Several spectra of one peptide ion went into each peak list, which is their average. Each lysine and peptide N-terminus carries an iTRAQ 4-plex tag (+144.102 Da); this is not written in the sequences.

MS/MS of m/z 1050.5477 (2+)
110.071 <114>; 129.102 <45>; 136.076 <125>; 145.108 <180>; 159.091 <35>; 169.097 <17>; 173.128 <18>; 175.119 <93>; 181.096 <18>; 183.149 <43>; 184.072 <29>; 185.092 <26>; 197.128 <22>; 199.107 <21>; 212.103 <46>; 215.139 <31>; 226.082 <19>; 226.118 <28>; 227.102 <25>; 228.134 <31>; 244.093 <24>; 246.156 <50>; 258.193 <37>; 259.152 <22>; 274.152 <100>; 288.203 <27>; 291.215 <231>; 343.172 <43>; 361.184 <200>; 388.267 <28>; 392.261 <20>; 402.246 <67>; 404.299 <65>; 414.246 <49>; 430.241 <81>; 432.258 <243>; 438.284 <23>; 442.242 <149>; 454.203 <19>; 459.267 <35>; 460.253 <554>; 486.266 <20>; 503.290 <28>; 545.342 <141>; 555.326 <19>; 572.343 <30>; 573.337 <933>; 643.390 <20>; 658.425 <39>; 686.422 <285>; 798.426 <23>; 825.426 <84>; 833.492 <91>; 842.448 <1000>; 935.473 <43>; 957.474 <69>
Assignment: ESVLIFFYDPNQNTLR, 99%
Chemical formula: C94[13C]3H146N23[15N]O28
Order not shown by the fragments: F7-Y8, P10-Q12, N13-T14
Fragment matches: {"y7": 842.448, "b4": 573.337, "b3": 460.253, "b5": 686.422, "a3": 432.258, "b2": 361.184, "tag ion": 145.108, "b3-H2O": 442.242, "a4": 545.342, "imm(Y)": 136.076, "b1": 274.152, "y1": 175.119, "b6": 833.492, "y7-NH3": 825.426, "y8": 957.474, "a1": 246.156, "int. PN": 212.103, "b2-H2O": 343.172, "a5": 658.425, "int. TL": 215.139, "y4": 503.290, "y2": 288.203, "int. TL-H2O": 197.128, "y4-NH3": 486.266, "b4-H2O": 555.326, "int. PNQN": 454.203}

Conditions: Taxon: Plasmodium falciparum. The peptide ions were fragmented by HCD.